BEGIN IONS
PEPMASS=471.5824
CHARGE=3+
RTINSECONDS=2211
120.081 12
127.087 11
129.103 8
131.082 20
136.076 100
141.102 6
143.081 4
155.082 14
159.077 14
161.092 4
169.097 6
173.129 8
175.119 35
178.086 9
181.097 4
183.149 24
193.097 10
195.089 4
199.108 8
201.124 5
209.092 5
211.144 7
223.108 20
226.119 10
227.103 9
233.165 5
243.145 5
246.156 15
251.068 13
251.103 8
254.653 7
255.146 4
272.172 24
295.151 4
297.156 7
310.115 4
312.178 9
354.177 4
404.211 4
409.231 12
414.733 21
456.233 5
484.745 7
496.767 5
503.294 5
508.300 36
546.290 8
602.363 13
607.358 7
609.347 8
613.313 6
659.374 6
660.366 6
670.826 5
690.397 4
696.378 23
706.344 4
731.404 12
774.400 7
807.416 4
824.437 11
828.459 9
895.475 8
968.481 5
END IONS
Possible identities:
- YSLGPAQSTPVHR (almost certain, 99%)
Molecular formula: C62H97N19O19 | Precursor mass error: +3.2 ppm | Bond coverage: 9 of 12 | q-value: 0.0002 | Protein: NAD+ dependent glutamate dehydrogenase (PTSG_03508, F2U5T7) | Location: 106-118 | Taxon: Salpingoeca rosetta | Observed mass: 1411.725 Da | Residues whose order the peaks leave open: Y1-S2, L3-G4, P10-V11
Annotation: Imm-Y 136.076 | y4+ 508.300 | y1+ 175.119 | y6+ 696.378 | a2+ 223.108 | y7+ 824.437 | internal GPA 226.119 | y2+ 312.178 | b2+ 251.103 | y5+ 609.347 | y8+ 895.475 | y4++ 254.653 | internal PAQ 297.156 | y9++ 496.767 | y2-NH3+ 295.151 | y7-NH3+ 807.416 | internal GPAQ 354.177 | y7-NH3++ 404.211

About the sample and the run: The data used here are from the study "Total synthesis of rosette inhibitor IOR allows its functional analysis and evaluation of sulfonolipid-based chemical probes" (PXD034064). For digestion, trypsin was used.